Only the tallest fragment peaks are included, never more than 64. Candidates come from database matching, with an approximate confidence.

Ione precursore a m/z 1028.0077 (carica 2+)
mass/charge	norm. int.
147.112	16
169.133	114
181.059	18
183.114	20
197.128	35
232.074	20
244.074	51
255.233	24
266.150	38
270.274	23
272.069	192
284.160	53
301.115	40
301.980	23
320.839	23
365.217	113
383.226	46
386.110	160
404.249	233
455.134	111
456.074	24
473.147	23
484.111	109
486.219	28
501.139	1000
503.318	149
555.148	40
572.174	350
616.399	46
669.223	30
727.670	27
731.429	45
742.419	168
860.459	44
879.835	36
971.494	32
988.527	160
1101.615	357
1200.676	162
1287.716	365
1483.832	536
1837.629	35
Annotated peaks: 501.139 = b4, 1483.832 = y14, 1287.716 = y12, 1101.615 = y10, 572.174 = b5, 404.249 = y4, 272.069 = b2, 742.419 = y14(2+), 1200.676 = y11, 988.527 = y9, 386.110 = b3, 503.318 = y5, 169.133 = internal PV-28, 484.111 = b4-17, 284.160 = internal PVS, 244.074 = a2, 383.226 = internal PVSV, 616.399 = y6, 731.429 = y7, 860.459 = y8, 301.115 = internal NDA, 555.148 = b5-17, 266.150 = internal PVS-18, 197.128 = internal PV, 971.494 = y9-17, 669.223 = b6, 486.219 = internal LQED, 473.147 = a4, 147.112 = y1
Best match: [-17.0265]-QC[+57.0215]NDAPVSVLQEDIVGSLK (99%)
Modifications: cyclisation to pyroglutamate on the N-terminus and carbamidomethylation on C2 | Calculated monoisotopic mass: 2053.9990 Da | Bonds covered: 15 of 18 | Protein: Nipped-B-like protein (NIPBL, Q6KC79) | Position in protein: 572-590 | Organism: Homo sapiens | Precursor neutral mass: 2054.001 Da | Stretches of unproven order: Q1-C2, G16-L18

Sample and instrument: The sample was sourced from Homo sapiens. Recorded for this sample: strain: K562; treatment: none (nuclear proteome); extract: nuclear extract, FASP digest; method: label-free, SAX fractionation; fraction: SAX pH 6. Enzymatic digestion was performed using trypsin. Which fragmentation method? HCD.